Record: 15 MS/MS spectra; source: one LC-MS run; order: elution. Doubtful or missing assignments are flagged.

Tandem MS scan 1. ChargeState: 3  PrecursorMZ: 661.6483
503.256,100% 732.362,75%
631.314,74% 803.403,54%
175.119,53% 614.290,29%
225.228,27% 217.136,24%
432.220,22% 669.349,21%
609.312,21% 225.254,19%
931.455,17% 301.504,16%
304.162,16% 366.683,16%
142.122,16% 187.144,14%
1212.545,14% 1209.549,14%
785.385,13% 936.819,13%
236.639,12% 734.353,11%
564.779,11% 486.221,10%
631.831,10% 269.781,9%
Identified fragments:
175.119 → y1
304.162 → y2
785.385 → b6
486.221 → b8^2
Best hit: ERLEEQADHARSGAEQ(deam)R [0.45]; else ERLEEQ(deam)ADHARSGAEQR [0.05]

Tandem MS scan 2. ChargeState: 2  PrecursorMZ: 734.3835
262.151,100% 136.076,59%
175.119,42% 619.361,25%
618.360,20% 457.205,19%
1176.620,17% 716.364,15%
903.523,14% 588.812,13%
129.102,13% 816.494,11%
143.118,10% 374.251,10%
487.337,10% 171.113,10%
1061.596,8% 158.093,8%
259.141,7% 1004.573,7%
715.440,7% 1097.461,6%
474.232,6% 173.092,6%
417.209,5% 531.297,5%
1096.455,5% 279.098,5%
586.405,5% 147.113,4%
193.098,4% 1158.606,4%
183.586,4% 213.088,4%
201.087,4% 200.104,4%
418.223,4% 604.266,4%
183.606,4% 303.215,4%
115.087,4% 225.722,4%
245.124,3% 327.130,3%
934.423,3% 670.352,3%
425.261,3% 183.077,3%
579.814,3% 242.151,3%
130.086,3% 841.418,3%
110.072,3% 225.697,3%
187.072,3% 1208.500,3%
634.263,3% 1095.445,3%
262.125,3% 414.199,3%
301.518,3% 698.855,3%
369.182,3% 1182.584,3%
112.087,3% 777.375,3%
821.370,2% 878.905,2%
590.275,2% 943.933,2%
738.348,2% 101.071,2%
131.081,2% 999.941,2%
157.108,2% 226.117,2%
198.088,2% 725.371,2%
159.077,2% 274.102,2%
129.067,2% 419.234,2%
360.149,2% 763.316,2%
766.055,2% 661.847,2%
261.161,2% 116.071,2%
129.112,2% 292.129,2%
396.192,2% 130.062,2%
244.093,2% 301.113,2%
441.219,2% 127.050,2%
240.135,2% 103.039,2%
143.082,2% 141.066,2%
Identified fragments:
175.119 → y1
303.215 → y2
374.251 → y3
487.337 → y4
586.405 → y5
715.440 → y6
816.494 → y7
903.523 → y8
1004.573 → y9
1061.596 → y10
531.297 → y10^2
1176.620 → y11
588.812 → y11^2
670.352 → y12^2
698.855 → y13^2
129.067 → b2
292.129 → b3
157.108 → y1-H2O
158.093 → y1-NH3
1158.606 → y11-H2O
579.814 → y11-H2O^2
101.071 → a2
725.371 → precursor-H2O^2
274.102 → int(N(deam)GT)
112.087 → immonium R-NH3
129.112 → immonium R
136.076 → immonium Y
Best hit: AGYN(deam)GTSTEVIAKR [0.90]

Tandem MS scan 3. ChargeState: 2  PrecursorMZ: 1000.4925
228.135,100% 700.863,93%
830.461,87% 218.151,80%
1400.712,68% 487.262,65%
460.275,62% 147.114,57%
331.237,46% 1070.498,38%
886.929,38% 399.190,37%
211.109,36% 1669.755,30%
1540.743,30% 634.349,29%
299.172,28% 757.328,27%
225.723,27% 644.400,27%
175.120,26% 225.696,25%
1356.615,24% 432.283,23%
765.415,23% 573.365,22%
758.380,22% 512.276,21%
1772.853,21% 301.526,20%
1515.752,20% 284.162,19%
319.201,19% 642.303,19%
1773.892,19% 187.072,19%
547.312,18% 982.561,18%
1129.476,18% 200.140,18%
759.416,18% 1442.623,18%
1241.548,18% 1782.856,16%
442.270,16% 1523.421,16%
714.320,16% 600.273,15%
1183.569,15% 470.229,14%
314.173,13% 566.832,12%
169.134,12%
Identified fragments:
147.114 → y1
218.151 → y2
331.237 → y3
460.275 → y4
573.365 → y5
644.400 → y6
759.416 → y7
1400.712 → y14
700.863 → y14^2
1515.752 → y15
758.380 → y15^2
1772.853 → y18
886.929 → y18^2
228.135 → b2
299.172 → b3
600.273 → b6
1241.548 → b13
714.320 → b15^2
1669.755 → b17
1782.856 → b18
442.270 → y4-H2O
211.109 → b2-NH3
200.140 → a2
187.072 → int(GE)
314.173 → int(AIE)
Best hit: VQAGEN(deam)GGAQGRDDAIELAK [0.99]

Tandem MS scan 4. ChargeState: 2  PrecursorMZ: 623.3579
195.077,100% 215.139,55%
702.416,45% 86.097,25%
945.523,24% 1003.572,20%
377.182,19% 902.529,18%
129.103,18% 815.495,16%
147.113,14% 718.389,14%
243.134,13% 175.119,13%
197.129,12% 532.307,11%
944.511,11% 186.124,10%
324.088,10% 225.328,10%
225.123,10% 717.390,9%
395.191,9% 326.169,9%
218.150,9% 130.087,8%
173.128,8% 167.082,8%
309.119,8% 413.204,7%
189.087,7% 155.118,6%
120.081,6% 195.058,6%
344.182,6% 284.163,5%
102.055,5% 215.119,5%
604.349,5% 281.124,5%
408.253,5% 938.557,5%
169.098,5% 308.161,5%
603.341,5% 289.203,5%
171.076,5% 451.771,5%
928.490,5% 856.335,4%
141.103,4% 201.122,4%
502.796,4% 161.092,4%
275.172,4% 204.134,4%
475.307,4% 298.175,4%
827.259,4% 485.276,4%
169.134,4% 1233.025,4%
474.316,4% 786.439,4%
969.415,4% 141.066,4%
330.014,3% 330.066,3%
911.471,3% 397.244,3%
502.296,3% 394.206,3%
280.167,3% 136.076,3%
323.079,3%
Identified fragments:
147.113 → y1
218.150 → y2
532.307 → y4
702.416 → y6
815.495 → y7
408.253 → y7^2
902.529 → y8
451.771 → y8^2
1003.572 → y9
502.296 → y9^2
243.134 → b2
344.182 → b3
129.103 → y1-H2O
130.087 → y1-NH3
201.122 → y2-NH3
225.123 → b2-H2O
326.169 → b3-H2O
413.204 → b4-H2O
102.055 → a1
215.139 → a2
86.097 → immonium L/I
Best hit: ELTSLGLK(cam)EAK [0.60]; else ELTSLGLKE(cam)AK [0.15]
The doubt is over which residue is modified.

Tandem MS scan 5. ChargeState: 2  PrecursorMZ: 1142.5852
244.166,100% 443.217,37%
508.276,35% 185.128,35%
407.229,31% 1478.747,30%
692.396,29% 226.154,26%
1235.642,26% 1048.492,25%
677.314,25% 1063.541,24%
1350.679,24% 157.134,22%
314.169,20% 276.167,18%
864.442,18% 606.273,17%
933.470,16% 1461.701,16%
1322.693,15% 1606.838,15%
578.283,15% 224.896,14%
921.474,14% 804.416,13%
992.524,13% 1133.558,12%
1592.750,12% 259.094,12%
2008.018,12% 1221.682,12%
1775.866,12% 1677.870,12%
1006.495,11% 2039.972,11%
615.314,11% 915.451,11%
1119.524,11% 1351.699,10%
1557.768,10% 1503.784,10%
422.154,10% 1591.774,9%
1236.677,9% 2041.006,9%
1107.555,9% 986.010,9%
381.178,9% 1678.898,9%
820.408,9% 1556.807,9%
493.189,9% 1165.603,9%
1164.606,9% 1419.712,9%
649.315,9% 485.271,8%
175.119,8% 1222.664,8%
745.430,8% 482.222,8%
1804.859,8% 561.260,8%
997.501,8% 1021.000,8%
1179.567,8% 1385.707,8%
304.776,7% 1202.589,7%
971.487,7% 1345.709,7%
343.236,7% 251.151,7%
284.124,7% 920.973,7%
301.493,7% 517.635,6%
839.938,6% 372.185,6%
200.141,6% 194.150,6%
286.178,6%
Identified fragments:
244.166 → y2
407.229 → y3
508.276 → y4
692.396 → y6
864.442 → y8
992.524 → y9
1164.606 → y11
1235.642 → y12
1350.679 → y13
1478.747 → y14
1606.838 → y15
1677.870 → y16
920.973 → y17^2
185.128 → b2
314.169 → b3
443.217 → b4
606.273 → b5
677.314 → b6
933.470 → b8
1048.492 → b9
1119.524 → b10
1419.712 → b13
1591.774 → b15
1775.866 → b17
2039.972 → b19
226.154 → y2-H2O
1461.701 → y14-NH3
915.451 → b8-H2O
1202.589 → b11-H2O
157.134 → a2
286.178 → a3
578.283 → a5
649.315 → a6
1133.558 → precursor-NH3^2
259.094 → int(EE)
372.185 → int(KQD)
422.154 → int(EEY)
493.189 → int(EEYA)
921.474 → y17^2+i
1165.603 → y11+i
Best hit: ALEEYAKQDATAKGDAITYPK as its M+1 isotope [0.99]

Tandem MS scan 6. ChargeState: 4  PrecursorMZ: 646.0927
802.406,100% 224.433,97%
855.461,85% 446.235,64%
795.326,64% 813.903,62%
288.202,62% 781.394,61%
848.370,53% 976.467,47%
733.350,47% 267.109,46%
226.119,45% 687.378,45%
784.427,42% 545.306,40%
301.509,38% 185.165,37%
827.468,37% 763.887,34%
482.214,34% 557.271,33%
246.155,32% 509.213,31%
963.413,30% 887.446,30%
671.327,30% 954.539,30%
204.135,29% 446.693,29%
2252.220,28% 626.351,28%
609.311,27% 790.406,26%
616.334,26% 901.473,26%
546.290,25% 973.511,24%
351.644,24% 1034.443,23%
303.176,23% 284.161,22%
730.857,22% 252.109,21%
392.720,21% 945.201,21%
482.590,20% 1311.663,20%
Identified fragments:
303.176 → y2
733.350 → y6
848.370 → y7
976.467 → y8
557.271 → y9^2
671.327 → y11^2
813.903 → y14^2
626.351 → b6
784.427 → b8
392.720 → b8^2
855.461 → b9
954.539 → b10
185.165 → a2
827.468 → a9
Best hit: IVRDAATGAVTAIVEHKDATEEQR as its M+1 isotope [0.90]

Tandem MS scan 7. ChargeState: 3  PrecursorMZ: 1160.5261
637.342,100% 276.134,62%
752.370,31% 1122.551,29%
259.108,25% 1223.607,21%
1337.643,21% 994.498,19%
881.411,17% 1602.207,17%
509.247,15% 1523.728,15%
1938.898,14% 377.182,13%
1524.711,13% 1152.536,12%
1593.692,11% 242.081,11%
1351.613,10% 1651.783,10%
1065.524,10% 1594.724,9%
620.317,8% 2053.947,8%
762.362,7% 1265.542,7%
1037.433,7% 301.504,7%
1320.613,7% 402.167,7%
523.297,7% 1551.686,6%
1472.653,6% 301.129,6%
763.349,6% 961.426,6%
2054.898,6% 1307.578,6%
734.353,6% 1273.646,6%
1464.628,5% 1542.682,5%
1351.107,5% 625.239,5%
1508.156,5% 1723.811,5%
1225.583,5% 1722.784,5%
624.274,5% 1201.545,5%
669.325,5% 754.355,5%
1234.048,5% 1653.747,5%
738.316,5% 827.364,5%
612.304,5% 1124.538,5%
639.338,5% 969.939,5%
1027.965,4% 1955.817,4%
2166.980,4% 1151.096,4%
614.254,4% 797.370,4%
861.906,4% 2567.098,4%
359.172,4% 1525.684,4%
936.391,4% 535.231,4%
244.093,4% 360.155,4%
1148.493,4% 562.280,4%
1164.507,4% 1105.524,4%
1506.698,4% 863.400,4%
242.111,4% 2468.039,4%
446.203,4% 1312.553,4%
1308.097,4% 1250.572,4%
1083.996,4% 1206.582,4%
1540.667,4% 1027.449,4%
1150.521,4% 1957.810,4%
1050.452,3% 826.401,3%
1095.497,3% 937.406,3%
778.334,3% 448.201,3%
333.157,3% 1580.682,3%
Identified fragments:
523.297 → y4
637.342 → y5
752.370 → y6
881.411 → y7
994.498 → y8
1065.524 → y9
1122.551 → y10
1223.607 → y11
612.304 → y11^2
1337.643 → y12
669.325 → y12^2
1523.728 → y13
762.362 → y13^2
1651.783 → y15
826.401 → y15^2
861.906 → y16^2
1938.898 → y18
969.939 → y18^2
2053.947 → y19
1027.449 → y19^2
2166.980 → y20
1083.996 → y20^2
1152.536 → y21^2
1234.048 → y22^2
1307.578 → y23^2
1351.107 → y24^2
1472.653 → y26^2
1508.156 → y27^2
1551.686 → y28^2
1602.207 → y29^2
276.134 → b2
377.182 → b3
778.334 → b7
1312.553 → b11
1540.667 → b13
1955.817 → b18
620.317 → y5-NH3
863.400 → y7-H2O
1105.524 → y10-NH3
1206.582 → y11-NH3
1320.613 → y12-NH3
1506.698 → y13-NH3
961.426 → y18-NH3^2
1542.682 → y28-H2O^2
1593.692 → y29-NH3^2
259.108 → b2-NH3
359.172 → b3-H2O
360.155 → b3-NH3
446.203 → b4-H2O
2468.039 → b23-NH3
244.093 → int(NE)
301.129 → int(YH)
535.231 → int(SFYH)
1351.613 → y24^2+i
Best hit: FQTSANESFYHIDSEAGAWNTGAIEN(deam)NRGYK as its M+1 isotope [0.90]

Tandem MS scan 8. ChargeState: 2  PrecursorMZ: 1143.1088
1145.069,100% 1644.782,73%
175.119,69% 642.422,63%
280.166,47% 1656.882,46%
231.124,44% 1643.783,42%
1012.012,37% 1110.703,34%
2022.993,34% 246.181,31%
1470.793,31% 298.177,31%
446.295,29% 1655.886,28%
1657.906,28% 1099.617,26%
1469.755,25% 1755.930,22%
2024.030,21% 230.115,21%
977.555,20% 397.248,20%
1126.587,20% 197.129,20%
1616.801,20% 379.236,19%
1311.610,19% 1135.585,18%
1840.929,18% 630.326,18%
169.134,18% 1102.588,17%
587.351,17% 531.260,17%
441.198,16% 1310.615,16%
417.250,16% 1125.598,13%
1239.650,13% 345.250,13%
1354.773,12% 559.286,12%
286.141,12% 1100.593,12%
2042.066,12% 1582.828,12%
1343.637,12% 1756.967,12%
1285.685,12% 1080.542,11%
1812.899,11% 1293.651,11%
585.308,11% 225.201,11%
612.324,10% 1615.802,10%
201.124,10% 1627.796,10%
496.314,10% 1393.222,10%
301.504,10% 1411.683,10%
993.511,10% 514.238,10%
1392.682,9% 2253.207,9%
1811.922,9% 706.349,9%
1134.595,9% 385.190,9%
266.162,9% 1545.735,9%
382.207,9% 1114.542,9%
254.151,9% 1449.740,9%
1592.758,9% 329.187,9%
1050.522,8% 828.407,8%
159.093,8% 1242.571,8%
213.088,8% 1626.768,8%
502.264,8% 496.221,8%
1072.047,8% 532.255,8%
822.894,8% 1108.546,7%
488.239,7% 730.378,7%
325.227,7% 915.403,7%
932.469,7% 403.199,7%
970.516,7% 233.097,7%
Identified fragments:
246.181 → y2
345.250 → y3
446.295 → y4
642.422 → y6
1110.703 → y10
1354.773 → y12
1655.886 → y14
403.199 → b4
531.260 → b5
630.326 → b6
1643.783 → b14
385.190 → b4-H2O
514.238 → b5-NH3
612.324 → b6-H2O
1626.768 → b14-NH3
2022.993 → b18-NH3
1012.012 → b18-NH3^2
1615.802 → a14
1134.595 → precursor-NH3^2
280.166 → int(PVT-H2O)
298.177 → int(PVT)
397.248 → int(VPVT)
496.314 → int(PVTVV)
159.093 → immonium W
1616.801 → a14+i
1644.782 → b14+i
1656.882 → y14+i
Best hit: LGMTQVWDEN(deam)NRVVPVTVVK [0.85]

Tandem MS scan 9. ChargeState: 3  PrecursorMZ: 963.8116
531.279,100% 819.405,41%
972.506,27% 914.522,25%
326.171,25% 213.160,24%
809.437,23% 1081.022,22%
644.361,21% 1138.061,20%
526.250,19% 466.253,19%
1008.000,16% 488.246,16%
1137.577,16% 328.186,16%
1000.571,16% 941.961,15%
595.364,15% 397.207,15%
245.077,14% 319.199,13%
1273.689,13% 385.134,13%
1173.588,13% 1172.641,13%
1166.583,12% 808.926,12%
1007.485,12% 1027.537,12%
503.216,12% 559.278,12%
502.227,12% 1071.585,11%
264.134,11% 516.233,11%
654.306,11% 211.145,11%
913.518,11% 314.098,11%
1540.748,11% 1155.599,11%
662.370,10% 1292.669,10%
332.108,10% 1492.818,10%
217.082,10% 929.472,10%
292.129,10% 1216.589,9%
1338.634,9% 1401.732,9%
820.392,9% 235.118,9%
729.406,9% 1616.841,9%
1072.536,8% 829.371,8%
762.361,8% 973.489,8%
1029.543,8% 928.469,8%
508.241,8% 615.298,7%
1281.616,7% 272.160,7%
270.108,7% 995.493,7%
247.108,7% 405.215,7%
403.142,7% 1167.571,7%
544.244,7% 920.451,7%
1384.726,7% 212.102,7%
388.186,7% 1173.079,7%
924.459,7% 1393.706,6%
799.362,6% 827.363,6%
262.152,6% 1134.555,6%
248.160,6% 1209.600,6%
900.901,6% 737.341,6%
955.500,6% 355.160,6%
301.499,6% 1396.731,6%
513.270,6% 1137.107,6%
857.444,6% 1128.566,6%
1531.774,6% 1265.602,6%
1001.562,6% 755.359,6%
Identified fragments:
248.160 → y2
595.364 → y5
914.522 → y7
1029.543 → y8
1393.706 → y11
941.961 → y16^2
1007.485 → y17^2
1081.022 → y18^2
1137.577 → y19^2
1173.079 → y20^2
1216.589 → y21^2
1338.634 → y23^2
213.160 → b2
328.186 → b3
615.298 → b6
1128.566 → y19-H2O^2
526.250 → b5-H2O
857.444 → b8-H2O
1173.588 → y20^2+i
Best hit: LVDESALFMGMTAENLHDRYPHITK as its M+1 isotope [0.99]

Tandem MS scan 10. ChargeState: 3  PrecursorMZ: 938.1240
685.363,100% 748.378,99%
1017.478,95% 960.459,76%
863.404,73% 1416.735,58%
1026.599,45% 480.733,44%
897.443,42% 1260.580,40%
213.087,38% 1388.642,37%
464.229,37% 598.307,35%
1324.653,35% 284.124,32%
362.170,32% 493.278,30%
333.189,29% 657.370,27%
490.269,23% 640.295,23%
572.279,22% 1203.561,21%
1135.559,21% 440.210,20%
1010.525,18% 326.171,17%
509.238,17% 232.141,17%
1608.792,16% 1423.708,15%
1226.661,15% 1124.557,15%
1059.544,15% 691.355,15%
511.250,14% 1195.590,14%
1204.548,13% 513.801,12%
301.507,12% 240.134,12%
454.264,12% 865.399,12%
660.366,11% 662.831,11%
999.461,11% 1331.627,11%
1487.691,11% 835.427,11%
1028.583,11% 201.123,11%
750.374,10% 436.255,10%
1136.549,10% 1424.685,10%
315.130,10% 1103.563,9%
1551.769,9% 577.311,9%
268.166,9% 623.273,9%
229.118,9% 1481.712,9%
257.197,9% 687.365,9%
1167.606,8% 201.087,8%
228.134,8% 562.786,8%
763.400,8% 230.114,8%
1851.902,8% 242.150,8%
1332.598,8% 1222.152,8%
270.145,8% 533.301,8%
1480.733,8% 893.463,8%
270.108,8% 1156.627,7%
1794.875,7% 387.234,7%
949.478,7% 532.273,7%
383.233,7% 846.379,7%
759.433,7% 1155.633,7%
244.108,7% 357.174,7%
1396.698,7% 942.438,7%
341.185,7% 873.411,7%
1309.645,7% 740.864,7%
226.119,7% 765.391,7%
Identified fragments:
232.141 → y2
333.189 → y3
464.229 → y4
577.311 → y5
691.355 → y6
748.378 → y7
863.404 → y8
960.459 → y9
480.733 → y9^2
1017.478 → y10
509.238 → y10^2
1203.561 → y11
1260.580 → y12
1331.627 → y13
1388.642 → y14
1487.691 → y15
572.279 → b6
685.363 → b7
897.443 → b9
1010.525 → b10
1124.557 → b11
562.786 → b11^2
1195.590 → b12
598.307 → b12^2
1324.653 → b13
662.831 → b13^2
1423.708 → b14
1480.733 → b15
740.864 → b15^2
1551.769 → b16
1608.792 → b17
1794.875 → b18
1851.902 → b19
846.379 → y8-NH3
942.438 → y9-H2O
999.461 → y10-H2O
765.391 → b8-NH3
657.370 → a7
1167.606 → a12
201.087 → int(AE)
201.123 → int(DL-CO)
213.087 → int(PD)
228.134 → int(LN)
229.118 → int(DL)
230.114 → int(TGA)
242.150 → int(GAL)
244.108 → int(GW)
270.108 → int(GPN(deam))
315.130 → int(NAE)
326.171 → int(LPD)
511.250 → int(PDLNA)
640.295 → int(PDLNAE)
Best hit: ARDTGALPDLNAEVGAGWGPN(deam)GNIMTGR as its M+1 isotope [0.90]

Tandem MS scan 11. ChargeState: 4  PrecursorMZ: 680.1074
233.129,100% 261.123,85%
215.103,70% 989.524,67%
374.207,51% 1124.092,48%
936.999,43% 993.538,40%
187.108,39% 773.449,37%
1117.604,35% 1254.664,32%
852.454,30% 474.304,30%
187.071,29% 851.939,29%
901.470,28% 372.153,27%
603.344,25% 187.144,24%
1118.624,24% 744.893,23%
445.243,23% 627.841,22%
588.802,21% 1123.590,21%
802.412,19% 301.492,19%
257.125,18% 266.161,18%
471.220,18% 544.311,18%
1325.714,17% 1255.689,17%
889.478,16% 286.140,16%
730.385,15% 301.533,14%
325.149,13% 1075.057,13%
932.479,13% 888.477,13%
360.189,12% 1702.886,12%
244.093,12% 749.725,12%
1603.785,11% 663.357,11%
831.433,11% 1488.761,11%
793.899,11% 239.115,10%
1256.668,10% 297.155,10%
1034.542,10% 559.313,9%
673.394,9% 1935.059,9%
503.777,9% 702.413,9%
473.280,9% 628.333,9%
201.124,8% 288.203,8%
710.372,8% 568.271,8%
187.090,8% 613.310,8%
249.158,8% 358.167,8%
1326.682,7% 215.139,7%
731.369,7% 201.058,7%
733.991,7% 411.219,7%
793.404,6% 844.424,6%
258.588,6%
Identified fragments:
288.203 → y2
474.304 → y4
603.344 → y5
702.413 → y6
773.449 → y7
888.477 → y8
989.524 → y9
1117.604 → y10
559.313 → y10^2
1254.664 → y11
627.841 → y11^2
1325.714 → y12
663.357 → y12^2
1488.761 → y13
744.893 → y13^2
1603.785 → y14
802.412 → y14^2
1702.886 → y15
851.939 → y15^2
901.470 → y16^2
936.999 → y17^2
993.538 → y18^2
1075.057 → y19^2
1123.590 → y20^2
215.103 → b2
286.140 → b3
471.220 → b5
568.271 → b6
844.424 → b8
793.404 → y14-H2O^2
793.899 → y14-NH3^2
325.149 → b4-H2O
187.108 → a2
187.071 → int(DA)
233.129 → int(PY-CO)
244.093 → int(DAG)
257.125 → int(AGQ)
261.123 → int(PY)
266.161 → int(HK)
372.153 → int(DAGQ)
374.207 → int(PYL)
445.243 → int(PYLA)
544.311 → int(PYLAV)
889.478 → y8+i
1124.092 → y20^2+i
Best hit: VDAGQPYLAVVDYAHKTDAVESVLR as its M+1 isotope [0.99]

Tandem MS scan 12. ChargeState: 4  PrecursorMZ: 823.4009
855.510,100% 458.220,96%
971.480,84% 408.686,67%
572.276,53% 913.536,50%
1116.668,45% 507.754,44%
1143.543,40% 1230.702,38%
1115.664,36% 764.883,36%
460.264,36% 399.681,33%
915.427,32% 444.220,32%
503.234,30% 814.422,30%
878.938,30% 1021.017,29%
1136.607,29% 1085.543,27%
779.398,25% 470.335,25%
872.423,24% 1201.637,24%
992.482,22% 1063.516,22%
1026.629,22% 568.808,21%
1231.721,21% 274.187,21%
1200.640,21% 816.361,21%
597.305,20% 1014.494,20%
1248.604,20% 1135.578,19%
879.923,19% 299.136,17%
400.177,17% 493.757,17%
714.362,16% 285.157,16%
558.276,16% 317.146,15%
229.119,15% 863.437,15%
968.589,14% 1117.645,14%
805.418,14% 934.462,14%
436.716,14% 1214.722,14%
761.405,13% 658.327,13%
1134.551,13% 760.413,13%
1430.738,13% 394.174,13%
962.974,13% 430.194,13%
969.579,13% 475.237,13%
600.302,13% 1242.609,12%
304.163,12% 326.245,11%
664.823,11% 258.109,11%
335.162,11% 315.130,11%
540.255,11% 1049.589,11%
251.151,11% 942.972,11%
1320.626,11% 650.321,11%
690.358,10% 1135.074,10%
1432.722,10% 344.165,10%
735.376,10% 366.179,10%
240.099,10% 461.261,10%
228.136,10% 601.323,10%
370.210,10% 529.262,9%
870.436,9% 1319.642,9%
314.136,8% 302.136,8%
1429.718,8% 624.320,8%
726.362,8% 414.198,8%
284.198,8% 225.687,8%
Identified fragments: no ion series assigned
Best hit: no peptide assigned

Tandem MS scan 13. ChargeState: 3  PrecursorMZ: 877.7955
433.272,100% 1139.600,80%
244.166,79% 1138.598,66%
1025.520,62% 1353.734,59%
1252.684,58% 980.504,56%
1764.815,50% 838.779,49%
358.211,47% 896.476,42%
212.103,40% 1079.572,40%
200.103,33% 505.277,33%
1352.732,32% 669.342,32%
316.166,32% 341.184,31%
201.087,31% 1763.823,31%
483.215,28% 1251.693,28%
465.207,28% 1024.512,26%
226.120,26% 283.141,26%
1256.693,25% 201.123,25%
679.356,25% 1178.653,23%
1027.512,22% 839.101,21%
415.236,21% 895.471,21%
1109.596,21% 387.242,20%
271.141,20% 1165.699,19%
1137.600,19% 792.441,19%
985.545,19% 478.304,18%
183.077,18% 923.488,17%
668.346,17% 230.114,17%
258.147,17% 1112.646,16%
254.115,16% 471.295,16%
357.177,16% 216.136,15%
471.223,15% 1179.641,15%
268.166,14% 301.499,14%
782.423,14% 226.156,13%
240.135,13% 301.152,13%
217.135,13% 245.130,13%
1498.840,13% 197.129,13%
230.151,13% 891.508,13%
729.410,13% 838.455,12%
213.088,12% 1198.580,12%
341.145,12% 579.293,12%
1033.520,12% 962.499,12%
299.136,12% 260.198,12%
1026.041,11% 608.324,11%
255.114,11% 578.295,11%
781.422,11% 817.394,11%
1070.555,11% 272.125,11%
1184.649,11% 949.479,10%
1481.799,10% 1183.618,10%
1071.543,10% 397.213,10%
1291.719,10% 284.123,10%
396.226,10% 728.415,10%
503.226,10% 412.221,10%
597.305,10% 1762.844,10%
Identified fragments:
260.198 → y2
478.304 → y4
923.488 → y9
980.504 → y10
1079.572 → y11
1178.653 → y12
1291.719 → y13
985.545 → y19^2
201.123 → b2
258.147 → b3
962.499 → y10-H2O
729.410 → y15-H2O^2
240.135 → b3-H2O
341.184 → b4-H2O
412.221 → b5-H2O
230.151 → a3
Best hit: SLGTAAC(cam)PPYHLAIVVGGTSAEFALK as its M+1 isotope [0.90]

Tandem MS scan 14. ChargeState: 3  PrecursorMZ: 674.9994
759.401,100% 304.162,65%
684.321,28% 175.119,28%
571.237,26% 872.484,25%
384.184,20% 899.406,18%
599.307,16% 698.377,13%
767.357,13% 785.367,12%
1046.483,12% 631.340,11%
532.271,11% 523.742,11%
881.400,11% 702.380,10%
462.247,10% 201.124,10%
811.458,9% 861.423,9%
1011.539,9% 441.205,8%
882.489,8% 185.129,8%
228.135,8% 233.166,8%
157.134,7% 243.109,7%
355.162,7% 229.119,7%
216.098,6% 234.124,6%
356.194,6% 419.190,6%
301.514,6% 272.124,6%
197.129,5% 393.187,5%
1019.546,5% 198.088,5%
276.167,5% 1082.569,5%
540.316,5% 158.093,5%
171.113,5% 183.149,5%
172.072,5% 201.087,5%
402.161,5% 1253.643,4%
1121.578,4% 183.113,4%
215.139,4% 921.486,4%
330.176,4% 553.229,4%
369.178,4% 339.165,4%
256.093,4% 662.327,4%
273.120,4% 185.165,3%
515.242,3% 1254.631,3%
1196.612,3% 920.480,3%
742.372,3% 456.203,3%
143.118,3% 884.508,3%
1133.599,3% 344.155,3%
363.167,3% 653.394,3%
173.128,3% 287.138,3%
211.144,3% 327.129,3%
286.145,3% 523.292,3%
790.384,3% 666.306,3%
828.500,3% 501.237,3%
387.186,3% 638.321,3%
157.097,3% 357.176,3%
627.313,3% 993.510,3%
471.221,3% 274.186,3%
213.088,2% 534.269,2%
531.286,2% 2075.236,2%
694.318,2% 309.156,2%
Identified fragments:
183.113 → y3^2
369.178 → y6^2
861.423 → y16^2
171.113 → b2
357.176 → b4
785.367 → b8
201.124 → y2-NH3
339.165 → b4-H2O
638.321 → b7-H2O
767.357 → b8-H2O
143.118 → a2
Best hit: VAEGEGIELDGLTDEQFAK as its M+2 isotope [0.55]

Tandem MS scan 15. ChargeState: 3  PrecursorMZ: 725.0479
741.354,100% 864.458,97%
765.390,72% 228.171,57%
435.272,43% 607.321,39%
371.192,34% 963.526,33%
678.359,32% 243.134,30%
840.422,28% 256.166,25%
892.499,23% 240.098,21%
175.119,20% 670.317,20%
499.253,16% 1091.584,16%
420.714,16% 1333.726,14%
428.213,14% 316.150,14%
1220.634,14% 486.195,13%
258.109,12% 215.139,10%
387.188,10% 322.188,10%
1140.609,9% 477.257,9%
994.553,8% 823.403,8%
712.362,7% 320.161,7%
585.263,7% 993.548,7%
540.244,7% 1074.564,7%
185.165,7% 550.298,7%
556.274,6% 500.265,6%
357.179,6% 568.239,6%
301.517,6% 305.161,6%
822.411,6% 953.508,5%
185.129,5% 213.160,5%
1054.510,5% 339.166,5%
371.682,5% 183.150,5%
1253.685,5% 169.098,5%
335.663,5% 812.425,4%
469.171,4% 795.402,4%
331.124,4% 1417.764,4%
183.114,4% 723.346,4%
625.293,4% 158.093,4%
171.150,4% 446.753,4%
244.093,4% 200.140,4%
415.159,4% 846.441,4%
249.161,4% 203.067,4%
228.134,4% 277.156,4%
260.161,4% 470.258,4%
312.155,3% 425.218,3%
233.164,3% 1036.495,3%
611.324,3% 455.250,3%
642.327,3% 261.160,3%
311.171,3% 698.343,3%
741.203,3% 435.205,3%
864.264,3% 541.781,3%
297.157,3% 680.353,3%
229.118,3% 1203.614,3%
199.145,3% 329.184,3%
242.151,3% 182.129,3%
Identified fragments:
175.119 → y1
322.188 → y2
435.272 → y3
550.298 → y4
607.321 → y5
678.359 → y6
765.390 → y7
864.458 → y8
963.526 → y9
1091.584 → y10
1220.634 → y11
256.166 → b2
371.192 → b3
428.213 → b4
499.253 → b5
556.274 → b6
670.317 → b7
741.354 → b8
840.422 → b9
953.508 → b10
158.093 → y1-NH3
305.161 → y2-NH3
846.441 → y8-H2O
1074.564 → y10-NH3
723.346 → b8-H2O
822.411 → b9-H2O
823.403 → b9-NH3
228.171 → a2
812.425 → a9
171.150 → int(VV-CO)
185.165 → int(VL-CO)
199.145 → int(VV)
200.140 → int(QV-CO)
213.160 → int(VL)
215.139 → int(LE-CO)
228.134 → int(QV)
229.118 → int(DI)
233.164 → int(IF-CO)
240.098 → int(EQ-H2O)
243.134 → int(LE)
244.093 → int(DGA)
258.109 → int(EQ)
261.160 → int(IF)
331.124 → int(SAGD)
339.166 → int(EQV-H2O)
357.179 → int(EQV)
470.258 → int(VLEQ)
Best hit: (cam)-VVDGAGNAVLEQVVSAGDIFR [0.55]

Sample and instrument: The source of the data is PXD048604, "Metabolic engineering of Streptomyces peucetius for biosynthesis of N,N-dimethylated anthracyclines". Taxon: Streptomyces peucetius subsp. caesius. Digest: trypsin. Fragmentation was carried out by HCD, with Q Exactive HF as the instrument.